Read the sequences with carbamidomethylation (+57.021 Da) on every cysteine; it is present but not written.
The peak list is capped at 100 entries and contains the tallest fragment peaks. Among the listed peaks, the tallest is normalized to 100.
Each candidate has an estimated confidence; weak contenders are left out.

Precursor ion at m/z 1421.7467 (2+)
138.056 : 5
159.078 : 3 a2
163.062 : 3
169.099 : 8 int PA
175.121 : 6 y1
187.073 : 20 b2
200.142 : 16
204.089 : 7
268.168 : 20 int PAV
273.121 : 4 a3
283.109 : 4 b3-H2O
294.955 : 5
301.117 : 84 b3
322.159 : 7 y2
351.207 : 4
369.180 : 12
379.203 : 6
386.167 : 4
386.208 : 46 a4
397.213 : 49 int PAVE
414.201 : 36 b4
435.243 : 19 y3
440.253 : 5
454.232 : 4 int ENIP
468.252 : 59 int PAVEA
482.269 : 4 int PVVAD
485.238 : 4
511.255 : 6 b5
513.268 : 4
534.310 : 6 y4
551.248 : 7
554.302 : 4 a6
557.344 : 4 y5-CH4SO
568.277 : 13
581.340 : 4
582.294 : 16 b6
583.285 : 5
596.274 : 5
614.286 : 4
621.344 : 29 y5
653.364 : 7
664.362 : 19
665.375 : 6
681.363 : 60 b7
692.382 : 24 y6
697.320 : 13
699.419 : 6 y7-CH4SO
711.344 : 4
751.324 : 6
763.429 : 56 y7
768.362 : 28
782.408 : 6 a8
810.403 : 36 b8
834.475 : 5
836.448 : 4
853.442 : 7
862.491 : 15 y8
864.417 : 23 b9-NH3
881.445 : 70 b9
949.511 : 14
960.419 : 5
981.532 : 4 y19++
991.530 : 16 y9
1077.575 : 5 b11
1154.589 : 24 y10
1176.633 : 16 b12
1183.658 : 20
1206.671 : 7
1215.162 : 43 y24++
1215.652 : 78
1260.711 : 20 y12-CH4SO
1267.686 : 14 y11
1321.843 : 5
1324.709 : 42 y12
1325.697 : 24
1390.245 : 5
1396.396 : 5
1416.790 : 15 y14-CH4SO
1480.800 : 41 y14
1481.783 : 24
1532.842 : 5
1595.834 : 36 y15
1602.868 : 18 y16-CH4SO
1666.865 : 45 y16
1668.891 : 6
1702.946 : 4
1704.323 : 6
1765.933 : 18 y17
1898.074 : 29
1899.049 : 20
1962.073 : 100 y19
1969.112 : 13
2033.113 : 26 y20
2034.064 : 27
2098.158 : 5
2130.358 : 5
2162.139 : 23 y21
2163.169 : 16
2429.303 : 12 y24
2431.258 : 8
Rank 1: GENIPAVEAPVVADGVGLYEVAASVIM[+15.9949]R
Estimated probability: 0.99
Alternatives: none found
Elemental formula: C125H204N32O41S
Precursor mass error: +7.2 ppm
Matched intensity: 70%
Bond coverage: 24 of 27
From protein: Butyrophilin subfamily 3 member A2 (BTN3A2, P78410)

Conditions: Taxonomy: Homo sapiens. Proteins were subjected to digestion with trypsin. Which fragmentation method? HCD.